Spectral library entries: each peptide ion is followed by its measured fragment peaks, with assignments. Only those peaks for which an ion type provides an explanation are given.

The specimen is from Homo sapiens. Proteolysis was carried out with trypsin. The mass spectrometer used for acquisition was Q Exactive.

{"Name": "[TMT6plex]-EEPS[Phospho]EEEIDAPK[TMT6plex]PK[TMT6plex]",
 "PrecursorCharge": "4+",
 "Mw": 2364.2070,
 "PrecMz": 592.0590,
 "mz_array": [230.169,241.081,259.092,331.217,359.211,376.274,415.796,455.316,460.259,464.322,473.327,488.254,499.840,526.354,557.353,585.306,613.896,641.378,654.327,678.417,783.369,912.411,1041.453],
 "intensity_array": [59,11,6,12,34,14,8,15,25,99,85,100,90,13,49,6,15,7,15,7,33,31,28],
 "assignment": ["cleaved tag","internal EE-H2O","internal EE","a1","b1","y1","y3²⁺","y2-H2O","a2","y4²⁺","y2","b2","y5²⁺","internal APK[TMT6plex]","y6²⁺","b3","y7²⁺","internal DAPK[TMT6plex]","b4-H3PO4","y8²⁺","b5-H3PO4","b6-H3PO4","b7-H3PO4"]}
Conf.: 99%

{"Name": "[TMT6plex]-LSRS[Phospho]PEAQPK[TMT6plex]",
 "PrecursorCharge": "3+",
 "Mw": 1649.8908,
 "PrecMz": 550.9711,
 "mz_array": [112.086,227.102,230.170,293.696,315.258,328.207,343.254,376.274,430.287,473.327,490.244,518.312,584.358,655.408,672.423,898.521],
 "intensity_array": [11,11,85,30,9,40,12,30,9,100,8,15,15,8,10,9],
 "assignment": ["immonium R-NH3","internal PE","cleaved tag","b3²⁺","a1","b4-H3PO4²⁺","b1","y1","b2","y2","b6²⁺","parent-H3PO4³⁺","y3-NH3","b4-H3PO4","y4","y6"]}
Conf.: 99%